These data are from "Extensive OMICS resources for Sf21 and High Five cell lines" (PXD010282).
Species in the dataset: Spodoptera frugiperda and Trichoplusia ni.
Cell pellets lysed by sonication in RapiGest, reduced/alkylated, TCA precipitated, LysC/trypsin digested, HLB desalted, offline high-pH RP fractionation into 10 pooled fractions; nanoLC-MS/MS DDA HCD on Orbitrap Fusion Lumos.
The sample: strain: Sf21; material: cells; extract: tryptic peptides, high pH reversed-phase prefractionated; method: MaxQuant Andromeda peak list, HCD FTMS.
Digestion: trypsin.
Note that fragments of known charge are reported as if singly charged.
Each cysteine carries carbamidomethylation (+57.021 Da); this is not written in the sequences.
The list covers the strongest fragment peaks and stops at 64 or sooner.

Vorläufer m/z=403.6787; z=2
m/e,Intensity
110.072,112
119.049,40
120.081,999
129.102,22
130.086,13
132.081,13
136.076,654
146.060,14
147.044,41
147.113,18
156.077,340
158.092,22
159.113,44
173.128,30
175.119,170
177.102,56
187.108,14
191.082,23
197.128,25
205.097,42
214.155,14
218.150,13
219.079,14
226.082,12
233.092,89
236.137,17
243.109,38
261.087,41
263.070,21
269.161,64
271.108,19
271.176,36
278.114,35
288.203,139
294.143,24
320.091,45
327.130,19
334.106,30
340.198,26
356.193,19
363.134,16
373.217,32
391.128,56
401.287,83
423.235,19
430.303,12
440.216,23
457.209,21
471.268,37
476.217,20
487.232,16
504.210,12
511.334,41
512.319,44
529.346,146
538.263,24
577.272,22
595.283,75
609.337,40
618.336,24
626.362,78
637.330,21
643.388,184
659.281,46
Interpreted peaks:
120.081 → immonium F
156.077 → y_1
110.072 → immonium H
595.283 → y_6-CH4SO
269.161 → y_2
391.128 → int. GDM(ox)A
177.102 → a_2
659.281 → y_6
320.091 → int. GDM(ox)
205.097 → b_2
334.106 → int. DM(ox)A
340.198 → y_3
538.263 → y_5-CH4SO
423.235 → y_4-CH4SO
487.232 → y_4
Proposed peptide: FGDM(ox)ALH
Confidence: 90%
Other candidates: none found
Modified residues: oxidation on M4; Precursor error: -0.0 ppm; Cleavages seen: 6 of 6; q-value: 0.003; Measured neutral mass: 805.343 Da; Order taken from the database: none